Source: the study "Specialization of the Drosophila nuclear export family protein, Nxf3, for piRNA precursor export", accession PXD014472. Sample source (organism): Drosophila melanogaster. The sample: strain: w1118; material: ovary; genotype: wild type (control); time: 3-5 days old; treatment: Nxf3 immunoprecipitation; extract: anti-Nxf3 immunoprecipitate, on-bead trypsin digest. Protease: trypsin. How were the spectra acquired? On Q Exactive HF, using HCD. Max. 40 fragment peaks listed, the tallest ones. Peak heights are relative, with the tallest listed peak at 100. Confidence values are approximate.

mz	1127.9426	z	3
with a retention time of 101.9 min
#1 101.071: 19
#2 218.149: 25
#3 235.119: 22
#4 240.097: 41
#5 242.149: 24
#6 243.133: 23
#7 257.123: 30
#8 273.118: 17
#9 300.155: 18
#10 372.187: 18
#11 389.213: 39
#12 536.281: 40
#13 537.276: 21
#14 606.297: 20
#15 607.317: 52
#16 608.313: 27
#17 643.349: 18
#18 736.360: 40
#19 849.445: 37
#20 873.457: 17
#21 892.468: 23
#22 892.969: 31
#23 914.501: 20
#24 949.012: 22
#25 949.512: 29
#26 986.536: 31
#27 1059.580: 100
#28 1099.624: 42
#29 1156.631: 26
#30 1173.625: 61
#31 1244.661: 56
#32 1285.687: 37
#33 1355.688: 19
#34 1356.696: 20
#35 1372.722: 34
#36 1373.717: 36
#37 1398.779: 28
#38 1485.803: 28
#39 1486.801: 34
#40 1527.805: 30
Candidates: {"GSGAVPHPAVLIGELEQQLLQANPILEAFGNAK": 0.99}
Calculated mass: 3380.8092 Da
Backbone bonds with an ion: 21 of 32
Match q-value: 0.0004
Protein match: LP03737p1 (zip-RC, J7JVR0)
Position in protein: 206-238
Precursor neutral mass: 3380.806 Da
Ion assignments:
#1 101.071: 19 imm(Q)
#2 218.149: 25 y2
#3 235.119: 22 int(PH)
#4 240.097: 41 none
#5 242.149: 24 int(QL)
#6 243.133: 23 int(EL)
#7 257.123: 30 int(QQ)
#8 273.118: 17 b4
#9 300.155: 18 int(IGE)
#10 372.187: 18 b5
#11 389.213: 39 y4
#12 536.281: 40 y5
#13 537.276: 21 none
#14 606.297: 20 b7
#15 607.317: 52 y6
#16 608.313: 27 none
#17 643.349: 18 b14++
#18 736.360: 40 y7
#19 849.445: 37 y8
#20 873.457: 17 b10
#21 892.468: 23 b18++
#22 892.969: 31 b18++ isotope
#23 914.501: 20 none
#24 949.012: 22 b19++
#25 949.512: 29 b19++ isotope
#26 986.536: 31 b11
#27 1059.580: 100 y10
#28 1099.624: 42 b12
#29 1156.631: 26 none
#30 1173.625: 61 y11
#31 1244.661: 56 y12
#32 1285.687: 37 b14
#33 1355.688: 19 y13-NH3
#34 1356.696: 20 y13-NH3 isotope
#35 1372.722: 34 y13
#36 1373.717: 36 y13 isotope
#37 1398.779: 28 b15
#38 1485.803: 28 y14
#39 1486.801: 34 y14 isotope
#40 1527.805: 30 b16